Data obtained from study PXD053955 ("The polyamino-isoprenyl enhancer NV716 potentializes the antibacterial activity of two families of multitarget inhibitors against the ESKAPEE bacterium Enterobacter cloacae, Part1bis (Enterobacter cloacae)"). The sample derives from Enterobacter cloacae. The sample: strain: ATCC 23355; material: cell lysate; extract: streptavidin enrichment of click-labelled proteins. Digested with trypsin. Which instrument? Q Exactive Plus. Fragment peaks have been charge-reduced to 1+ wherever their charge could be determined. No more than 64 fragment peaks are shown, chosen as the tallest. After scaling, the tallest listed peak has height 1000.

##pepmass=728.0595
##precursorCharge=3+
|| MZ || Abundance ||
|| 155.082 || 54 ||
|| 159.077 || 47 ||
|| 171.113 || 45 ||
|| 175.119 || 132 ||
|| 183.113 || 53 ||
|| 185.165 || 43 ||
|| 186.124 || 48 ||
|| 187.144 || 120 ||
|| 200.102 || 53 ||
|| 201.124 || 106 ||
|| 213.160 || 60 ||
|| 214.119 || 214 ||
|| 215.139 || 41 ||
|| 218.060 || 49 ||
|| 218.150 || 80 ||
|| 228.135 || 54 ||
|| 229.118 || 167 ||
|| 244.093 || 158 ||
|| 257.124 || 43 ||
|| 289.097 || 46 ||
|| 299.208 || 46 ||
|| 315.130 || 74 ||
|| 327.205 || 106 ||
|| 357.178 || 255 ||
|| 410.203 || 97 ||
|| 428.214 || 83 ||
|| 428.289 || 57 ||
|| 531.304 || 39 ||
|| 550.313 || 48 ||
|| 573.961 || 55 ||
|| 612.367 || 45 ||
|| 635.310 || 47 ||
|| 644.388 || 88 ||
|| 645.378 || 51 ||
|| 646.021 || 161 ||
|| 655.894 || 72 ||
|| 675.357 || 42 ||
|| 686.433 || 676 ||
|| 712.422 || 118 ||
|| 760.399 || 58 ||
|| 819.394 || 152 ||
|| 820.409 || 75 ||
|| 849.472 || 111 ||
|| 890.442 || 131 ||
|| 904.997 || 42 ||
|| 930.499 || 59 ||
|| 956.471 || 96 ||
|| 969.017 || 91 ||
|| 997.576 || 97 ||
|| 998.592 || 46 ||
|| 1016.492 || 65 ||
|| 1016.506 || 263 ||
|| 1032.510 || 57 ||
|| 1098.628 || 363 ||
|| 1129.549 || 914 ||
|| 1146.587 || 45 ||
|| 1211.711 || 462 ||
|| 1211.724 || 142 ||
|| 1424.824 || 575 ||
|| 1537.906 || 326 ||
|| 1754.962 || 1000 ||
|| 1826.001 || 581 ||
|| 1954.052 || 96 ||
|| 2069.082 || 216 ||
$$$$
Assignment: IDQAGC(cam)INVLTTQRPSPLAK - high
Modifications: carbamidomethylation on C6
Chemical formula: C93H160N28O30S
Explained intensity: 61%
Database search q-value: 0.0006
Ion assignments: y2 218.15 | y4 428.29 | y6 612.37 | y9 997.58 | y10 1098.63 | y11 1211.71 | y12^2 655.89 | y13 1424.82 | y14 1537.91 | y15^2 849.47 | y16 1754.96 | y17 1826.00 | y18 1954.05 | y19 2069.08 | b2 229.12 | b3 357.18 | b4 428.21 | y18-17^2 969.02 | b4-18 410.20 | a2 201.12 | internal-VL-28 185.17 | internal-NV-28 186.12 | internal-LT-28 187.14 | internal-QA 200.10 | internal-VL 213.16 | internal-NV 214.12 | internal-LT 215.14 | internal-GC(cam) 218.06 | internal-IN 228.14 | internal-DQ 244.09 | internal-QAG 257.12 | internal-AGC(cam) 289.10 | internal-DQA 315.13 | internal-INV 327.21